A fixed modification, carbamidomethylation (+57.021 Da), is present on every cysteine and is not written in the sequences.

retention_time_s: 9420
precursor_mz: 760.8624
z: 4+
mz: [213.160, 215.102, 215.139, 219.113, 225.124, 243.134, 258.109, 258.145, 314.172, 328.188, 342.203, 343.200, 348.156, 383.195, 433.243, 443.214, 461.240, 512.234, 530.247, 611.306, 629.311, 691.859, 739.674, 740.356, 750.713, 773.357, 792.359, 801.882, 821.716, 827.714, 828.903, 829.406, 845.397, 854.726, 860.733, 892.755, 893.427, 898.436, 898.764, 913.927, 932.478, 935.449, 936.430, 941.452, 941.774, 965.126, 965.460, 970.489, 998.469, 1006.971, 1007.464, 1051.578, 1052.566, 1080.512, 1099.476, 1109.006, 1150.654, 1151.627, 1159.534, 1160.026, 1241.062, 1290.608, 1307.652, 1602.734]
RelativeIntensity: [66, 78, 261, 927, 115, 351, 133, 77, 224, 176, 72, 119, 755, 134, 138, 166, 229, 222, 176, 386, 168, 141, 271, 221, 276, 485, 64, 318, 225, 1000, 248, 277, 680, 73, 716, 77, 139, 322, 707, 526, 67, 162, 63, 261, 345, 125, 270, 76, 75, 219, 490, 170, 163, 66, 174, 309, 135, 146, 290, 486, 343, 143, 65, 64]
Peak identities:
m/z 213.160: internal-LV
m/z 215.139: internal-EL-CO
m/z 219.113: b2
m/z 225.124: internal-EL-H2O
m/z 243.134: internal-EL
m/z 258.145: y2-NH3
m/z 314.172: y7+++
m/z 342.203: internal-ELV
m/z 348.156: b3
m/z 433.243: a4
m/z 461.240: b4
m/z 739.674: y17+++
m/z 773.357: y18+++
m/z 801.882: y12++
m/z 827.714: y19+++
m/z 845.397: y13++
m/z 860.733: y20+++
m/z 898.436: y21+++
m/z 898.764: y21+++ isotope
m/z 913.927: y14++
m/z 941.452: y22+++
m/z 965.126: y23+++
m/z 965.460: b23+++
m/z 998.469: y15-NH3++
m/z 1006.971: y15++
m/z 1080.512: y16++
m/z 1109.006: y17++
m/z 1159.534: y18++
m/z 1160.026: y18++ isotope
m/z 1241.062: y19++
m/z 1290.608: y20++
m/z 1602.734: y12
Possible sequences:
1. FAELVYTGFWHSPECEFVRHCIQK: 99%
Elemental formula: C140H198N36O37S2 | Calculated mass: 3039.4160 Da | Mass error: +1.5 ppm | Explained intensity: 66% | Source protein: Argininosuccinate synthase (Ass1, P16460) | Organism: Mus musculus

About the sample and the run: organism=Mus musculus. Experimental condition: material: primary hepatocytes; genotype: liver-specific Cluh knockout. The digest was prepared with trypsin. How were the spectra acquired? On Q Exactive, using HCD.